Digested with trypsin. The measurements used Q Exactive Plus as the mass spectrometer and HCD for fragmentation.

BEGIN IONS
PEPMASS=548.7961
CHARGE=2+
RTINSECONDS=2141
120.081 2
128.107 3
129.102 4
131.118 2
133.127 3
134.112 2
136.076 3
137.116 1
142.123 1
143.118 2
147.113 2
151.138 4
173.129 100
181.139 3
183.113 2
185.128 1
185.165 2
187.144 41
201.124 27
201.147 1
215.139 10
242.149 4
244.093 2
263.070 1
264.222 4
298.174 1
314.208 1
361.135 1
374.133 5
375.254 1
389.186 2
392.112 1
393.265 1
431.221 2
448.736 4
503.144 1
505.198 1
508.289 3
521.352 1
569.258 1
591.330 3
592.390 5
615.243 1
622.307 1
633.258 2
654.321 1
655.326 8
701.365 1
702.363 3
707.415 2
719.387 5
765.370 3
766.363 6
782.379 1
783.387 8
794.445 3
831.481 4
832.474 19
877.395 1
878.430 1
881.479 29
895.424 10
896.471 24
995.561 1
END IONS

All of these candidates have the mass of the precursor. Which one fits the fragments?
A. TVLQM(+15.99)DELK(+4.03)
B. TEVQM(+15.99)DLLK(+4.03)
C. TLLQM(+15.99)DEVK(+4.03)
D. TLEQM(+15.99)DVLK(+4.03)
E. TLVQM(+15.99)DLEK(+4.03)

A, namely TVLQM(+15.99)DELK(+4.03). b and y ion matches: 10 for A, 2 for B, 2 for C, 3 for D and 7 for E.

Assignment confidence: firm
Fragment annotation:
- 133.13: y1-H2O
- 134.11: y1-NH3
- 151.14: y1
- 173.13: a2
- 183.11: b2-H2O
- 201.12: b2
- 242.15: int(LQ)
- 263.07: int(M(+15.99)D)
- 264.22: y2
- 314.21: b3
- 375.25: y3-H2O
- 389.19: int(LQM(+15.99))
- 392.11: int(M(+15.99)DE)
- 393.27: y3
- 448.74: y7++
- 505.20: int(M(+15.99)DEL)
- 508.29: y4
- 591.33: y5-CH4SO
- 655.33: y5
- 719.39: y6-CH4SO
- 765.37: y6-H2O
- 766.36: y6-NH3
- 783.39: y6
- 832.47: y7-CH4SO
- 896.47: y7